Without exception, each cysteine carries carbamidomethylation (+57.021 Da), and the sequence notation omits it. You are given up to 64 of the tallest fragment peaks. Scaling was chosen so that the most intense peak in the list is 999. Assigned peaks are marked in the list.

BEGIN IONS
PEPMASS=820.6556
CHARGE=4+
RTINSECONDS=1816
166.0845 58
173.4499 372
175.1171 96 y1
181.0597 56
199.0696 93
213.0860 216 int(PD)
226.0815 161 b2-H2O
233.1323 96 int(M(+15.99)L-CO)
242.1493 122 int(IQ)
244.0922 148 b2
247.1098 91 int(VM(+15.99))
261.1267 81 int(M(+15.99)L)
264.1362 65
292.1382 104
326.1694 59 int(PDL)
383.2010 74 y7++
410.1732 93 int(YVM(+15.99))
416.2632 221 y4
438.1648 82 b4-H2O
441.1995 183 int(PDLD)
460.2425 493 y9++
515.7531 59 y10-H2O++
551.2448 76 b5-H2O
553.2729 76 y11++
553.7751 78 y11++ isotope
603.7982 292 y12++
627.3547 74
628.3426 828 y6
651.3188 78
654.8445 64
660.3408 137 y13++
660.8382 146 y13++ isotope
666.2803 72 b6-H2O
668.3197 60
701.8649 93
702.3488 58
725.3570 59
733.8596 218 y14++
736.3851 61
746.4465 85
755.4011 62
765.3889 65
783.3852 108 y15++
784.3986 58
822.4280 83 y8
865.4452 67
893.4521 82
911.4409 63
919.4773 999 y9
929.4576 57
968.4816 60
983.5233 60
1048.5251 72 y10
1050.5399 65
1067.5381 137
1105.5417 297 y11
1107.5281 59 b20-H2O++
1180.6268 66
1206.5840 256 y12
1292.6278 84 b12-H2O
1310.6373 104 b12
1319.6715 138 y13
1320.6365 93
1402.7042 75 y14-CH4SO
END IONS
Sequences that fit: {"ENPDLDLNKDGVIQYVM(+15.99)LTGEPGHPDAVAR": "90%"}
Elemental formula: C141H223N39O49S
Mass error: +1.7 ppm
Matched intensity: 74%
Cleavages seen: 14 of 29
Species: Fusobacterium nucleatum
Measured neutral mass: 3278.593 Da
Order not shown by the fragments: E1-N2, P3-V12, I13-Y15, P25-D26, A27-A29

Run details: The biological material was derived from Fusobacterium nucleatum subsp. nucleatum ATCC 23726. The study maps the RNA landscape of Fusobacterium nucleatum and tests the regulatory sRNA FoxI by proteomics. Total protein or outer membrane fractions were analysed from bacteria carrying an empty vector, a FoxI overexpression plasmid, or a plasmid expressing the mutant FoxI-3C, with a gel region of interest analysed. Sample conditions: strain: ATCC 23726. Cleaved with trypsin. The instrument in this experiment was Orbitrap Fusion; ions were fragmented by HCD.